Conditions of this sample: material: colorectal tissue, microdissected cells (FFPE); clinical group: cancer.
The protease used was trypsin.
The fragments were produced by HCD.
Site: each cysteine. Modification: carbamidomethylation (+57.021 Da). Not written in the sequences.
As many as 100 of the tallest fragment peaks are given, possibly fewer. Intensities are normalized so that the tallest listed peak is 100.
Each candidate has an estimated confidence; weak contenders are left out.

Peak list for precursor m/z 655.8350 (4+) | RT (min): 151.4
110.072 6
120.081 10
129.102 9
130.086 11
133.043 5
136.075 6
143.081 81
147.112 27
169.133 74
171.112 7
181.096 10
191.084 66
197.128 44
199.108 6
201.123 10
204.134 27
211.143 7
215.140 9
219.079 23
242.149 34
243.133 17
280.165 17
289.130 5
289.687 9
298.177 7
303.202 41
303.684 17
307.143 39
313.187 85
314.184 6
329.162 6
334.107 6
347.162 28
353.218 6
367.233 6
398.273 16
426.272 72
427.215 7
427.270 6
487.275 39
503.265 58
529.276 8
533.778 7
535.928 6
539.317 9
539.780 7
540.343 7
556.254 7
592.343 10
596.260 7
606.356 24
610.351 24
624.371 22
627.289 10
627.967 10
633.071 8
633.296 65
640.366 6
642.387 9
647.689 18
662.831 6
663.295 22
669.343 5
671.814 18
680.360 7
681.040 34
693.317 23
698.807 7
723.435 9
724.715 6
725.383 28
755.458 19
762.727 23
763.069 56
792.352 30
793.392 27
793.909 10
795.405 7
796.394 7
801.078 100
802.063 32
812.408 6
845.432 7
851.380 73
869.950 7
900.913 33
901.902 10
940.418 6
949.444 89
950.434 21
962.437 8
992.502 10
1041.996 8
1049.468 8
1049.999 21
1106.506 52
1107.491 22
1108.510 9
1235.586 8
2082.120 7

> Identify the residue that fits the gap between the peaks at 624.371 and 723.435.
The spacing comes out at 99.064. That corresponds to valine (V), residue mass 99.068.

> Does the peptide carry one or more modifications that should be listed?
Nope.

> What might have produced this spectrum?
IQALPTVPVTEEHVGSGLECPVCK
How sure: almost certain

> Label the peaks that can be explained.
110.072: immonium H; 129.102: y1-H2O; 130.086: y1-NH3; 133.043: immonium C(cam); 147.112: y1; 242.149: b2; 280.165: int. PTV-H2O; 289.130: y2-H2O; 298.177: int. PTV; 307.143: y2; 313.187: b3; 398.273: a4; 426.272: b4; 427.215: int. PVTE; 503.265: y4; 606.356: b6-H2O; 624.371: b6; 633.296: y17³⁺; 663.295: y5; 671.814: y12²⁺; 693.317: int. PVTEEH; 723.435: b7; 851.380: y15²⁺; 900.913: y16²⁺; 949.444: y17²⁺; 962.437: y8; 1049.468: y9; 1106.506: y10

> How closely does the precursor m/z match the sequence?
+2.8 ppm, based on a calculated m/z of 655.8332.

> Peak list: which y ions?
y1, y2, y4, y5, y8, y9, y10, y12, y15, y16 and y17.